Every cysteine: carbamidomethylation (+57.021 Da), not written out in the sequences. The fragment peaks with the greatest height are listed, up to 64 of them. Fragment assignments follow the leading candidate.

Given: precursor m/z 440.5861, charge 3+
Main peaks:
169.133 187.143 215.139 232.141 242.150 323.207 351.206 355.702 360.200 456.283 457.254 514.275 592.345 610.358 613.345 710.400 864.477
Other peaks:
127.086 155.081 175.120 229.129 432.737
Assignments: 175.120 [y1], 232.141 [y2], 360.200 [y3], 457.254 [y4], 229.129 [y4(2+)], 514.275 [y5], 613.345 [y6], 710.400 [y7], 355.702 [y7(2+)], 864.477 [y9], 432.737 [y9(2+)], 215.139 [b2], 456.283 [b4], 610.358 [b6], 592.345 [b6-18], 187.143 [a2], 127.086 [PG-28 internal], 155.081 [PG internal], 242.150 [IQ internal], 351.206 [PGPV internal]
Rank 1: ITIQPGPVGPQGR (99%)
Mods: none
Theoretical neutral mass: 1318.7357 Da
Matched intensity: 88%
Bonds covered: 9 of 12
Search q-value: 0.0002
Order not shown by the fragments: I1-T2, I3-Q4, P5-G6

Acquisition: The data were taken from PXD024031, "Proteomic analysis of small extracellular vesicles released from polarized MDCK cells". The biological material was derived from Canis lupus familiaris. Sample details: strain: MDCK; material: small extracellular vesicles (100,000 g pellet) from conditioned medium; medium: culture medium without fetal bovine serum. Digestion protease: trypsin. The instrument used was Q Exactive.